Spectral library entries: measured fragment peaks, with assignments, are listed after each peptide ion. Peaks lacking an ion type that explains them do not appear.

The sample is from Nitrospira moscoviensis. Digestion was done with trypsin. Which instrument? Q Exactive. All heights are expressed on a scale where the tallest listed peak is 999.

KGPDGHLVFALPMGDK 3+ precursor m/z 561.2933
120.080 446 imm. F
129.102 655 y1-H2O
130.086 100 y1-NH3
147.111 228 y1
274.132 166 y5²⁺
296.645 271 b6²⁺
319.160 302 y3
353.186 351 b7²⁺
401.147 278 internal PMGD
450.199 111 y4
547.251 999 y5
574.273 143 b6-H2O
575.256 100 b6-NH3
592.282 694 b6
660.333 227 y6
705.365 185 b7
878.437 269 y8
977.507 130 y9
Assignment confidence: high